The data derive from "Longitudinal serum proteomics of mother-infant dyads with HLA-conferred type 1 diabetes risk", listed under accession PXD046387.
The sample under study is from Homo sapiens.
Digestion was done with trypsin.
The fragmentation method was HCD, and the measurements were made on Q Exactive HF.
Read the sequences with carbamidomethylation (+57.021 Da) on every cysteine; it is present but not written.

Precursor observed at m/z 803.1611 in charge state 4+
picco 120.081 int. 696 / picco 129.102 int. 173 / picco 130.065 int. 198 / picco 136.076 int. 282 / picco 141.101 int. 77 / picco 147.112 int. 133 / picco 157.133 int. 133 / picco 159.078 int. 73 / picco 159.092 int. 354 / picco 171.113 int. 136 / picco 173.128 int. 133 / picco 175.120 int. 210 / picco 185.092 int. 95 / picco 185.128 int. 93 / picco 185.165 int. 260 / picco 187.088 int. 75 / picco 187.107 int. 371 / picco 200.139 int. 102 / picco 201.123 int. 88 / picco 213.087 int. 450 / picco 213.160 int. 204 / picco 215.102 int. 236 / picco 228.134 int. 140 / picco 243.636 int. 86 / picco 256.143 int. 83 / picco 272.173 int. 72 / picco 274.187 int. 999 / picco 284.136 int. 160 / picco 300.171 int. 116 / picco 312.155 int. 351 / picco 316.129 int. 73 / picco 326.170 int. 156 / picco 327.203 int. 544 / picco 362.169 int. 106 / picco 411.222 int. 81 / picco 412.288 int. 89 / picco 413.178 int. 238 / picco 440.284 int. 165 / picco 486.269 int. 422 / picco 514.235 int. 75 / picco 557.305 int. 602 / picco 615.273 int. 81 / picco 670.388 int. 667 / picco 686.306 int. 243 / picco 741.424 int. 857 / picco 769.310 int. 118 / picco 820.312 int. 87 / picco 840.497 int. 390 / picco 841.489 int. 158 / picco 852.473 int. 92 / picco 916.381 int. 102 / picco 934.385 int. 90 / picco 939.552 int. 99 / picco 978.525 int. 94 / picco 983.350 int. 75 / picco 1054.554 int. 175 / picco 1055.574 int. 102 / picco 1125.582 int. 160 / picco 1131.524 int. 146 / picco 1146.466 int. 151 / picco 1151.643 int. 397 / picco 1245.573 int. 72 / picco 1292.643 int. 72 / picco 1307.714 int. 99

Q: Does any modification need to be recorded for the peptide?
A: No, none.

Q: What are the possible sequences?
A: VINLPLDSMAAPWETGDTFPDVVAIAPDVR (0.99)

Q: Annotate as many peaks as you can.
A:
120.081	F immonium
157.133	int. AI-CO
159.078	int. TG
159.092	W immonium
171.113	int. VA
175.120	y(1)
185.092	int. PD-CO
185.128	int. AI
185.165	a(2)
187.107	int. DV-CO
200.139	int. IN-CO
213.087	int. PD
213.160	b(2)
215.102	int. DV
228.134	int. IN
243.636	y(4)^2+
274.187	y(2)
312.155	int. PDV
316.129	int. WE
326.170	int. PLD
327.203	b(3)
411.222	int. PDVV
412.288	a(4)
413.178	int. PWE
440.284	b(4)
486.269	y(4)
557.305	y(5)
670.388	y(6)
741.424	y(7)
840.497	y(8)
852.473	b(8)
939.552	y(9)
1054.554	b(10)
1125.582	b(11)
1151.643	y(11)

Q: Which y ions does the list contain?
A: y1, y2, y4, y5, y6, y7, y8, y9 and y11.